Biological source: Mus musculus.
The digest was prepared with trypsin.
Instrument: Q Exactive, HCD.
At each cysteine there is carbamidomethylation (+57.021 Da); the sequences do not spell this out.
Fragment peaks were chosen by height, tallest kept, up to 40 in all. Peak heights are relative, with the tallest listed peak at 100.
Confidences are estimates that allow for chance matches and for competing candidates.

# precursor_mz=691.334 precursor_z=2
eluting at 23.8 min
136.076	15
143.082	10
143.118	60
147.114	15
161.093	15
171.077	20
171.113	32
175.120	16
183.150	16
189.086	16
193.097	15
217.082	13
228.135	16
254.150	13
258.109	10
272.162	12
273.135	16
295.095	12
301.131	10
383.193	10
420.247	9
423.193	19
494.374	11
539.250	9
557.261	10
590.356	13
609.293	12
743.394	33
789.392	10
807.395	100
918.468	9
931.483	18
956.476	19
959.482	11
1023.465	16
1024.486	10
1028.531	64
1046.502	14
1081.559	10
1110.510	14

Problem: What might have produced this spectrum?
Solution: GLTSSEPTSVM(ox)EK [99%]

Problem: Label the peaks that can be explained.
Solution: 807.395 y7 | 143.118 a2 | 743.394 y7-64 | 171.113 b2 | 171.077 internal-TS-18 | 423.193 y3 | 931.483 a10 | 1023.465 y9 | 189.086 internal-TS | 161.093 internal-TS-28 | 147.114 y1 | 1110.510 y10 | 1046.502 y10-64 | 217.082 internal-SE | 254.150 b3-18 | 609.293 y5 | 272.162 b3 | 959.482 b10 | 557.261 b6-18 | 789.392 y7-18

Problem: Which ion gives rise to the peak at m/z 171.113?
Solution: m/z 171.113 corresponds to b2, i.e. the first 2 residues (GL), charge 1+.

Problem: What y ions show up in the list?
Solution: y1, y3, y5, y7, y9 and y10.